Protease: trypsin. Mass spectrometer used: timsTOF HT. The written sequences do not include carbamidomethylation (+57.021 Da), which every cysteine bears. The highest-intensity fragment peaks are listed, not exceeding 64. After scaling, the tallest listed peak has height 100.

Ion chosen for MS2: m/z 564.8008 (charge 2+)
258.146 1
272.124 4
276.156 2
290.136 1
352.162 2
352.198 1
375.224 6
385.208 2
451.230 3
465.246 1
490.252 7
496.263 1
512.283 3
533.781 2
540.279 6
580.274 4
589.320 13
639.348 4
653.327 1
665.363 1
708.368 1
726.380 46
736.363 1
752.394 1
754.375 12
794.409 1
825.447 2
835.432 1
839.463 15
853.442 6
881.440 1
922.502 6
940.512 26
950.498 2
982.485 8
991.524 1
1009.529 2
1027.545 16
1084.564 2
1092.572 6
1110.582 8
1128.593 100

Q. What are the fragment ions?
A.
258.146: y(2)-18
272.124: b(3)-18
276.156: y(2)
290.136: b(3)
352.162: internal HVD
352.198: internal TIH
375.224: y(3)
385.208: b(4)-18
451.230: internal HVDV
465.246: internal IHVD
490.252: y(4)
512.283: a(5)
540.279: b(5)
589.320: y(5)
639.348: b(6)
708.368: y(6)-18
726.380: y(6)
736.363: b(7)-18
754.375: b(7)
825.447: a(8)
835.432: b(8)-18
839.463: y(7)
853.442: b(8)
922.502: y(8)-18
940.512: y(8)
982.485: b(9)
1009.529: y(9)-18
1027.545: y(9)
1128.593: parent

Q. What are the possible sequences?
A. {"TSTIHVDVEK": "high"}

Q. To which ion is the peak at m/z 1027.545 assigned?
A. What appears at m/z 1027.545 is y(9), namely the last 9 residues (STIHVDVEK), charge 1+.